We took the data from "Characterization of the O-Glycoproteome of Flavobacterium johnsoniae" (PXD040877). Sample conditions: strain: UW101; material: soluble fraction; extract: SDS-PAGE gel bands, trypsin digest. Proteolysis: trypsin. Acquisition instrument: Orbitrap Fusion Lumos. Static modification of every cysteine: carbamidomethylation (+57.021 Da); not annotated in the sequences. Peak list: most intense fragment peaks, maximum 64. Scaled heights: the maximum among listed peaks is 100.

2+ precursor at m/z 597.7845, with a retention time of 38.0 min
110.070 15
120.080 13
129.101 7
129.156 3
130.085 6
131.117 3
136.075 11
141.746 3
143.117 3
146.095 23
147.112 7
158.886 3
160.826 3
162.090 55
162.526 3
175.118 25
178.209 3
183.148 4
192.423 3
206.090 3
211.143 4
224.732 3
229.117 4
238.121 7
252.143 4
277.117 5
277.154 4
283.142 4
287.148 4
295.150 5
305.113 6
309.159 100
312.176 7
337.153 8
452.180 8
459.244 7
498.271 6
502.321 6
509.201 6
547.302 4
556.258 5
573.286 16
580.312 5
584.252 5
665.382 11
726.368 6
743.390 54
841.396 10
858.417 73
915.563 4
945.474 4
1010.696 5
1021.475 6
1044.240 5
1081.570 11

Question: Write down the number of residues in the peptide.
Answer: Its length is 9 residues.

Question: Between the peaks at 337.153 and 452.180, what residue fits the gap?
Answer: The gap equals 115.027 and corresponds to aspartate (D), which has a residue mass of 115.027.

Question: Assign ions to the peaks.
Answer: 175.118 y1, 312.176 y2, 459.244 y3, 573.286 y4, 287.148 y4++, 743.390 y6, 858.417 y7, 1021.475 y8, 337.153 b2, 452.180 b3, 509.201 b4, 295.150 y2-NH3, 556.258 y4-NH3, 726.368 y6-NH3, 841.396 y7-NH3, 146.095 a1, 309.159 a2, 110.070 imm. H, 120.080 imm. F, 136.075 imm. Y

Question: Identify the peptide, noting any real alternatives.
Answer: (+26)-FYDGLNFHR (strong)